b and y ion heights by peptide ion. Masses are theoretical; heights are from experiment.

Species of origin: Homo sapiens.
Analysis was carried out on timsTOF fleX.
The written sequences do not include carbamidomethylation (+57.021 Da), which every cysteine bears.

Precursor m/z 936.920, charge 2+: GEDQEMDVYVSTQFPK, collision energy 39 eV
mz: 690.240 h: 82 label: b6
mz: 805.267 h: 94 label: b7
mz: 806.441 h: 100 label: y7
mz: 904.335 h: 78 label: b8
mz: 969.504 h: 88 label: y8
mz: 1067.399 h: 25 label: b9
mz: 1068.572 h: 78 label: y9
mz: 1166.467 h: 22 label: b10
mz: 1183.599 h: 96 label: y10

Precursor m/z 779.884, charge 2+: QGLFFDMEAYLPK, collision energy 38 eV
mz: 593.308 h: 20 label: b5
mz: 839.376 h: 9 label: b7
mz: 851.433 h: 22 label: y7
mz: 966.460 h: 100 label: y8
mz: 968.418 h: 21 label: b8
mz: 1039.455 h: 17 label: b9
mz: 1113.529 h: 24 label: y9

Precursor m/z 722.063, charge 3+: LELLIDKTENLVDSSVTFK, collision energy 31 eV
mz: 748.914 h: 42 label: b13^2
mz: 783.388 h: 27 label: y7
mz: 848.444 h: 22 label: y15^2
mz: 882.457 h: 12 label: y8
mz: 904.986 h: 41 label: y16^2
mz: 961.528 h: 100 label: y17^2
mz: 995.541 h: 21 label: y9
mz: 1009.538 h: 20 label: b18^2
mz: 1026.049 h: 26 label: y18^2
mz: 1109.584 h: 6 label: y10
mz: 1169.641 h: 6 label: b10

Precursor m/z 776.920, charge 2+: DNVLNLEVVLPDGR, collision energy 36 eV
mz: 669.357 h: 41 label: b6
mz: 884.484 h: 96 label: y8
mz: 897.468 h: 50 label: b8
mz: 996.536 h: 20 label: b9
mz: 997.568 h: 100 label: y9
mz: 1109.620 h: 46 label: b10
mz: 1111.611 h: 55 label: y10

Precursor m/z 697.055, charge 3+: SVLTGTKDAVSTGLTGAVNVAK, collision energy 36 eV
mz: 530.330 h: 46 label: y5
mz: 872.520 h: 82 label: y9
mz: 873.468 h: 91 label: b9
mz: 929.541 h: 82 label: y10
mz: 952.028 h: 44 label: y20^2
mz: 972.536 h: 47 label: b10
mz: 1030.589 h: 75 label: y11
mz: 1059.568 h: 54 label: b11
mz: 1117.621 h: 100 label: y12

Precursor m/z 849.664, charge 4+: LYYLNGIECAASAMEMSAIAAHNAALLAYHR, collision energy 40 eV
mz: 914.521 h: 9 label: y8
mz: 919.970 h: 38 label: y17^2
mz: 966.493 h: 31 label: b8
mz: 985.490 h: 100 label: y18^2
mz: 1021.009 h: 69 label: y19^2
mz: 1028.564 h: 26 label: y9
mz: 1064.525 h: 33 label: y20^2
mz: 1100.043 h: 20 label: y21^2
mz: 1126.524 h: 12 label: b9
mz: 1135.562 h: 22 label: y22^2
mz: 1165.623 h: 26 label: y10